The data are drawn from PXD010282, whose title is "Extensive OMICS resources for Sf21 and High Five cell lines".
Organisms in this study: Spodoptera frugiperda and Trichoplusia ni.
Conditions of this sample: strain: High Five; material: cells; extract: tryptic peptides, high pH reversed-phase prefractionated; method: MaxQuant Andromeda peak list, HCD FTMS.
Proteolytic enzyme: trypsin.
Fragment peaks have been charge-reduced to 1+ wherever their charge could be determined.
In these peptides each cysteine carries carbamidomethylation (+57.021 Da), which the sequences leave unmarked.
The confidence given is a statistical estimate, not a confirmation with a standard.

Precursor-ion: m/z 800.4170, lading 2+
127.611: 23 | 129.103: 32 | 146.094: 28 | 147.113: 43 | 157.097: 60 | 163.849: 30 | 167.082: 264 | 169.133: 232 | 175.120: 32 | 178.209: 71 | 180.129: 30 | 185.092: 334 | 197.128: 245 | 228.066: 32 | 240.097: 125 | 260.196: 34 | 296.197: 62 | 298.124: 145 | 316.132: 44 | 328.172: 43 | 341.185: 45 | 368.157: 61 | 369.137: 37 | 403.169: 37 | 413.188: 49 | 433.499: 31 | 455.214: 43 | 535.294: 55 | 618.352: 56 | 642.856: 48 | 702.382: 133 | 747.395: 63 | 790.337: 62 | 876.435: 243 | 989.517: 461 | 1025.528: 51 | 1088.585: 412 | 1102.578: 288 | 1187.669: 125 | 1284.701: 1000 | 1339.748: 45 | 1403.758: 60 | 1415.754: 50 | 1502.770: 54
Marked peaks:
* 147.11 = y1 +K
* 260.20 = y2 +L
* 618.35 = y5 +TQE
* 747.40 = y6 +E
* 876.44 = y7 +E
* 989.52 = y8 +I
* 1088.59 = y9 +V
* 1187.67 = y10 +V
* 1284.70 = y11 +P
* 642.86 = y11++
* 1415.75 = y12 +M
* 1502.77 = y13 +S
* 185.09 = b2 +PS
* 316.13 = b3 +M
* 413.19 = b4 +P
* 129.10 = y1-H2O
* 167.08 = b2-H2O
* 298.12 = b3-H2O
* 157.10 = a2
* 169.13 = internal PV-CO
* 197.13 = internal PV
* 296.20 = internal PVV
* 328.17 = internal MPV
Peptide call: PSMPVVIEETQELK
Match confidence: very strong
Molecular formula: C70H118N16O24S | Precursor error: -1.9 ppm | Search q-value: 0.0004 | Neutral mass: 1598.819 Da | Order taken from the database: T10-E12